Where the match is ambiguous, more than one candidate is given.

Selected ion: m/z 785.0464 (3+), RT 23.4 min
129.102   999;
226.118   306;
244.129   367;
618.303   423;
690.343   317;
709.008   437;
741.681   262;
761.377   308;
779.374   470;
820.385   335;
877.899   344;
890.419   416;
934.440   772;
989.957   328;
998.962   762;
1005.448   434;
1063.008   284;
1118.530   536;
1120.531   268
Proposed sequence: IDKELDAANHQIDEAAEEVSR (toss-up, 50%); alternatively IDKELDAANHQLDEAAEEVSR (toss-up, 50%)
Leucine and isoleucine cannot be told apart here.
Identified fragments for the leading candidate: 244.129: internal DK, 618.303: b11++, 690.343: y6, 709.008: y19+++, 761.377: y7, 779.374: prec-NH3+++, 820.385: y15++, 877.899: y16++, 890.419: y8, 934.440: y17++, 989.957: y18-H2O++, 998.962: y18++, 1005.448: y9, 1063.008: y19++, 1118.530: y10, 1120.531: y20++

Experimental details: Experimental condition: material: biological traces on historical clothing; extract: SDS-PAGE single band, trypsin digest. The proteins had been digested by trypsin. Instrument of acquisition: Orbitrap Astral.